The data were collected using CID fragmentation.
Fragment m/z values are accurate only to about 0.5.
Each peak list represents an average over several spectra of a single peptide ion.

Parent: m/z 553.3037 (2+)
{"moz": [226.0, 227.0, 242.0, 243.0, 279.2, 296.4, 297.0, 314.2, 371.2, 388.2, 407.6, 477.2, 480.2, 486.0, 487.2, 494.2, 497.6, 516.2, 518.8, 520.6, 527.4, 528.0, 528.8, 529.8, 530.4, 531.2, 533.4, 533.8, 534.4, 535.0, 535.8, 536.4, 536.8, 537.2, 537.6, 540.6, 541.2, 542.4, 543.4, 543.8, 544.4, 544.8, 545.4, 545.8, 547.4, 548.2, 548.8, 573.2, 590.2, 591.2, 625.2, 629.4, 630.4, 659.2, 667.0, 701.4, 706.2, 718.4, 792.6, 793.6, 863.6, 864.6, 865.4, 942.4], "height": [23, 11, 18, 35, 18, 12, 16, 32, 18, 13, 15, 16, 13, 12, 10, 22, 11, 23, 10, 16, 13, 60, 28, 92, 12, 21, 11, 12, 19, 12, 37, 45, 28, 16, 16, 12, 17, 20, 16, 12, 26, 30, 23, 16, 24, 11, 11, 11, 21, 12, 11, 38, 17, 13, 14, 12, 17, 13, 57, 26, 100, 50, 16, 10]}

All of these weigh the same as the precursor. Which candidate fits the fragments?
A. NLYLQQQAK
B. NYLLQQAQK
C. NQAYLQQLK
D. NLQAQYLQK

C, i.e. NQAYLQQLK. How many b and y ions match? 0 for A, 0 for B, 10 for C and 2 for D.

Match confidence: 99%
Fragment annotation:
| m/z | ion |
|---|---|
| 863.6 | y7 |
| 792.6 | y6 |
| 864.6 | y7 M+1 |
| 629.4 | y5 |
| 243.0 | b2 |
| 314.2 | b3 |
| 544.4 | prec-H2O++ |
| 793.6 | y6 M+1 |
| 516.2 | y4 |
| 226.0 | b2-NH3 |
| 590.2 | b5 |
| 371.2 | y3-NH3 |
| 630.4 | y5 M+1 |
| 297.0 | b3-NH3 |
| 477.2 | b4 |
| 388.2 | y3 |
| 718.4 | b6 |
| 701.4 | b6-NH3 |
| 573.2 | b5-NH3 |
| 942.4 | b8-NH3 |